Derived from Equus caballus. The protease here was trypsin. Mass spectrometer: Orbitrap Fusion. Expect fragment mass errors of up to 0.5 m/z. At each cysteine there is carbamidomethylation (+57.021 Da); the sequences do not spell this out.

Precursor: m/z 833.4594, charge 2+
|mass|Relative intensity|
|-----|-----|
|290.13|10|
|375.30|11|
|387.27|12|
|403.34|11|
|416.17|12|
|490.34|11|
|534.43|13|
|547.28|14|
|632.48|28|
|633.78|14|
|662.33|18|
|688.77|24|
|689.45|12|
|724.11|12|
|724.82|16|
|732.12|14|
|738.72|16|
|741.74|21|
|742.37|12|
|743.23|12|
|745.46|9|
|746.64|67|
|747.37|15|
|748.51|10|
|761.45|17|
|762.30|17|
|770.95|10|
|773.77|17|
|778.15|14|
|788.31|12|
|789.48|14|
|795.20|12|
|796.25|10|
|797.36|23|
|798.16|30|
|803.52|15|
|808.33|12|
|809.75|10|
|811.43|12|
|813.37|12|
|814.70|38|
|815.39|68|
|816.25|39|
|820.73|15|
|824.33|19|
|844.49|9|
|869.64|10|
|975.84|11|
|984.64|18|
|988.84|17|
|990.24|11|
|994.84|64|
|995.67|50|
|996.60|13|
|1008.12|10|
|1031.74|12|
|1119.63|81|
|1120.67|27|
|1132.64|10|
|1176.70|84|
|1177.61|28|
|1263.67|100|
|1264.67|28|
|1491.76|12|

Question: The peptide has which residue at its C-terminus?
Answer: Arginine, symbol R.

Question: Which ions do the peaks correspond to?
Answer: 1263.67 is y11 | 1176.70 is y10 | 1119.63 is y9 | 798.16 is y14 2+ | 1264.67 is y11 M+1 | 632.48 is y11 2+ | 1177.61 is y10 M+1 | 1120.67 is y9 M+1 | 824.33 is precursor-H2O 2+ | 662.33 is y5 | 761.45 is y6 | 547.28 is b6 | 534.43 is y4 | 1491.76 is b14 | 387.27 is y3 | 375.30 is a4 | 490.34 is b5 | 403.34 is b4 | 1132.64 is b11 | 290.13 is b3

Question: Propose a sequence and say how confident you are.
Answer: AFAISGPFNVQFLVR - near certain, 99%

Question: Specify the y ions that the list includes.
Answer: y3, y4, y5, y6, y9, y10, y11 and y14.